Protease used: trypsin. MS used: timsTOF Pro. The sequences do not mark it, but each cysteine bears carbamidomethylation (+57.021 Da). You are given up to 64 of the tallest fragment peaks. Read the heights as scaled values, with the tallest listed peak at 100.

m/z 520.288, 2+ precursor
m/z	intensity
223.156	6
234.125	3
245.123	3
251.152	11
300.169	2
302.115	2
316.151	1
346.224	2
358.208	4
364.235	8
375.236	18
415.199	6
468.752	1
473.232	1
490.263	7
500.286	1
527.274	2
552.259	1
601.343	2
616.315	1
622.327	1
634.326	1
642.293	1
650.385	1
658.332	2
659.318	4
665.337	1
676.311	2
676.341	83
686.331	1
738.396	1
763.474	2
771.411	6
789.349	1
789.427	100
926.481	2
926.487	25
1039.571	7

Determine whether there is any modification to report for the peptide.
Nope.

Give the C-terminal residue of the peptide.
Arginine, i.e. R.

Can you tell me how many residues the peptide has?
8 residues.

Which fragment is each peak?
375.236 y3 +LSR | 490.263 y4 +D | 676.341 y5 +W | 789.427 y6 +I | 926.481 y7 +H | 251.152 b2 +LH | 364.235 b3 +I | 665.337 b5 +WD | 245.123 y2-NH3 | 358.208 y3-NH3 | 473.232 y4-NH3 | 658.332 y5-H2O | 659.318 y5-NH3 | 771.411 y6-H2O | 346.224 b3-H2O | 223.156 a2 | 1039.571 p | 300.169 internal IW | 302.115 internal WD | 316.151 internal DLS | 415.199 internal IWD | 552.259 internal HIWD

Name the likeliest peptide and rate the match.
LHIWDLSR
Confidence: 0.99

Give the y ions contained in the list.
y3, y4, y5, y6 and y7.

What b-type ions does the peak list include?
b2, b3 and b5.

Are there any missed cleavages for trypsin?
There are none.

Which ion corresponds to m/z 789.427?
At m/z 789.427: y6, corresponding to the last 6 residues (IWDLSR), charge 1+.